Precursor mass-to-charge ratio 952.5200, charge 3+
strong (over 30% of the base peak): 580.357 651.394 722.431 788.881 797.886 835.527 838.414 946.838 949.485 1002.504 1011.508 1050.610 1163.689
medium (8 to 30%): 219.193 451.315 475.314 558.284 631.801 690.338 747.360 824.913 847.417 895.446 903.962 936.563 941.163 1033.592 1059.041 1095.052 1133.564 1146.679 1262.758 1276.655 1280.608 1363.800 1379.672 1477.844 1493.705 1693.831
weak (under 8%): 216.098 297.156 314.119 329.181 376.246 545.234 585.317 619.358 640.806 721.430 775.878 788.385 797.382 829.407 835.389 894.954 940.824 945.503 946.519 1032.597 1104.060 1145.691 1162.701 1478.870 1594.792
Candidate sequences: {"[iTRAQ8plex]-AVGSSQNPSM[Oxidation]VNTVLNTIAAEK[iTRAQ8plex]": "99%"}
Elemental formula: C107[13C]14H207N33[15N]2O41S; Calculated mass: 2854.5320 Da; Share of listed intensity explained: 38%; Backbone bonds with an ion: 12 of 21; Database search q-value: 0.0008; Source protein: GLNA, glutamine synthase (GLNA, B7G6Q6); Residues: 485-506; Species: Phaeodactylum tricornutum; Residues whose order the peaks leave open: G3-V11, T17-I18
Labelled peaks: internal SQ (216.10); internal LNT (329.18); b1 (376.25); y1 (451.32); b2 (475.31); internal PSM[Oxidation]VN (545.23); y2 (580.36); y3 (651.39); y4 (722.43); y6 (936.56); y15-H2O++ (945.50); prec-H2O+++ (946.52); prec-NH3+++ (946.84); y7-H2O (1032.60); y7 (1050.61); y8 (1163.69); y9 (1262.76); y10 (1363.80); y11 (1477.84)

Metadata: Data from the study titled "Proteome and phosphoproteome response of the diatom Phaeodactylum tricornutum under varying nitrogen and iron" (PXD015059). In terms of species, the sample is from Phaeodactylum tricornutum. Digestion of the proteins employed trypsin. Analysis was carried out on LTQ Orbitrap Velos.